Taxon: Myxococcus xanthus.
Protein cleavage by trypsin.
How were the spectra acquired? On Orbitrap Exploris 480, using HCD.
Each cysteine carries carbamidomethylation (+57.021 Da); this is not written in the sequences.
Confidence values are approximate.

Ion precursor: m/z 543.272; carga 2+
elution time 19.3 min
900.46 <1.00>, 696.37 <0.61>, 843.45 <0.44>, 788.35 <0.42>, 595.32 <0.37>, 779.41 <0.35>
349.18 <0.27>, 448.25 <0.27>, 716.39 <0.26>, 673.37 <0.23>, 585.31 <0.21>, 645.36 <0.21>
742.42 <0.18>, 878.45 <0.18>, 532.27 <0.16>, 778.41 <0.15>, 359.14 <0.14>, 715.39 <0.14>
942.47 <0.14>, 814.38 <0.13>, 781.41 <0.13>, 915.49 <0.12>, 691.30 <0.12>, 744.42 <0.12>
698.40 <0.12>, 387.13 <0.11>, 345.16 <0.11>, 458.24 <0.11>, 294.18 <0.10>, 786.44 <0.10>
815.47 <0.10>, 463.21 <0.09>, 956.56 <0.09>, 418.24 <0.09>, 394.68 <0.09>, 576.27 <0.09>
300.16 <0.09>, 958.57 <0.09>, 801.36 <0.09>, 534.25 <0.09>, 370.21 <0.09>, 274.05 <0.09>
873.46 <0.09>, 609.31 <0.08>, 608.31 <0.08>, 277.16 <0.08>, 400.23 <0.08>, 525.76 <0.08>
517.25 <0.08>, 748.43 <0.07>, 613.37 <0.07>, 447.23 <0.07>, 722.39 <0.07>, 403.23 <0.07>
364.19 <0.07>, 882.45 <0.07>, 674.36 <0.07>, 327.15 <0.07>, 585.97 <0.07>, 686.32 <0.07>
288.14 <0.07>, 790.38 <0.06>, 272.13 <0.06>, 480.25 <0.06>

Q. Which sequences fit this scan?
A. GQGFTFVSSR - confident, 99%

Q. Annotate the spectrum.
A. y8 900.46, y6 696.37, y5 595.32, y3 349.18, y4 448.25, y8-H2O 882.45
Probable co-eluting peptide: LKDEEAQVALEVER (3+, m/z 543.62): y3 403.23, y4 532.27, y5 645.36, y6 716.39